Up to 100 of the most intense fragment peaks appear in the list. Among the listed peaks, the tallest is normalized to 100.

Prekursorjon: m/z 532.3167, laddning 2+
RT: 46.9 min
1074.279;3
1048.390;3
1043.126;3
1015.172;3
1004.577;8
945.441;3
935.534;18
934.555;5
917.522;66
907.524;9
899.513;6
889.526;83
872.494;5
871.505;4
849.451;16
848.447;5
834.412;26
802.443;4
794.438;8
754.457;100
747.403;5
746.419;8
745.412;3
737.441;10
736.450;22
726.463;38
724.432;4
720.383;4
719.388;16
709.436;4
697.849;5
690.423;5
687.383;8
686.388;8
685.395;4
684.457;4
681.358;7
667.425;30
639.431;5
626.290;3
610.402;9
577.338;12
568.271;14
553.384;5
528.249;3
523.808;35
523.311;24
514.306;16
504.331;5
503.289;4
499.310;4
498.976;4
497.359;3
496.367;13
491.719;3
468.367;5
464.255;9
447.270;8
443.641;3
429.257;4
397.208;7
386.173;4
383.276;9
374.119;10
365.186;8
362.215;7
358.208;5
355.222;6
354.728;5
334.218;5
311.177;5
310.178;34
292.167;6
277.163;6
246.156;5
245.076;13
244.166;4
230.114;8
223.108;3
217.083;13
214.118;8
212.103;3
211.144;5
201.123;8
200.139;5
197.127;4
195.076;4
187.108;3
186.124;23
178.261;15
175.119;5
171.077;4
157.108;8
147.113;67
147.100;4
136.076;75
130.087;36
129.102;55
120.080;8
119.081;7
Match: RLLLGGGSYK (prob. 0.99)
PTMs: none; Molecular formula: C48H82N14O13; Theoretical neutral mass: 1062.6186 Da; Precursor mass error: +0.3 ppm; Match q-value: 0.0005; Neutral mass: 1062.619 Da; Stretches of unproven order: none
Assignments:
* 129.10 = y1-H2O
* 130.09 = y1-NH3
* 136.08 = immonium Y
* 147.11 = y1
* 292.17 = y2-H2O
* 310.18 = y2
* 334.22 = b7++
* 383.28 = b3
* 397.21 = y3
* 468.37 = a4
* 496.37 = b4
* 523.31 = p-H2O++
* 523.81 = p-NH3++
* 553.38 = b5
* 568.27 = y6
* 610.40 = b6
* 639.43 = a7
* 667.43 = b7
* 681.36 = y7
* 726.46 = a8
* 736.45 = b8-H2O
* 737.44 = b8-NH3
* 754.46 = b8
* 794.44 = y8
* 889.53 = y9-H2O
* 899.51 = b9-H2O
* 907.52 = y9
* 917.52 = b9

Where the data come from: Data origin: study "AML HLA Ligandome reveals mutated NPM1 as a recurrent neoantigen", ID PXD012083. The sample was obtained from Homo sapiens. Sample details: clinical group: acute myeloid leukemia; extract: HLA-bound peptides (immunoprecipitation). Prep note: protease digestion skipped. The experiment used HCD for fragmentation.